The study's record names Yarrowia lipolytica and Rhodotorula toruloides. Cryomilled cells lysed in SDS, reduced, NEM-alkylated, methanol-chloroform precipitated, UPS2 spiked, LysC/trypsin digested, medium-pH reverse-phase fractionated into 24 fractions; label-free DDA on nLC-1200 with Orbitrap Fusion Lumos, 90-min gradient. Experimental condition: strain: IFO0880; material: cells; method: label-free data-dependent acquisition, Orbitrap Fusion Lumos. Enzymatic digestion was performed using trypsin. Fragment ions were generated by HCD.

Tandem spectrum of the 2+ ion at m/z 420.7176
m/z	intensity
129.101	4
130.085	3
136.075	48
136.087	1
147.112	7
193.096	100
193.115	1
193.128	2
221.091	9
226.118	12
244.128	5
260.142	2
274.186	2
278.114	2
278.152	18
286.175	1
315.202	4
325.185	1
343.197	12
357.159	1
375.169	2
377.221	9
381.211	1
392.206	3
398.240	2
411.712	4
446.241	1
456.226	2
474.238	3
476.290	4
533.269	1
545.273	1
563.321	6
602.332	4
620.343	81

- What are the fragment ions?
  y1 +K 147.112; y2 +M 278.152; y3 +V 377.221; y4 +V 476.290; y5 +S 563.321; y6 +G 620.343; y7(2+) +Y 392.206; b2 +GY 221.091; b3 +G 278.114; y1-18 129.101; y1-17 130.085; y2-18 260.142; y6-18 602.332; b6-18 545.273; a2 193.096; precursor-18(2+) 411.712; internal GSV-18 226.118; internal GSV 244.128; internal SVV 286.175; internal GSVV 343.197; Imm-Y 136.075

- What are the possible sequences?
  GYGSVVMK (0.99)

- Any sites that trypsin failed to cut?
  No, none.

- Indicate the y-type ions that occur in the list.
  y1, y2, y3, y4, y5, y6 and y7.

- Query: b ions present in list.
  b2 and b3.

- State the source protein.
  RHTO0S04e04698g1_1 (RHTO0S_04e04698g, A0A061APB0, Rhodotorula toruloides), residues 126 to 133 (shared; other genes: 1).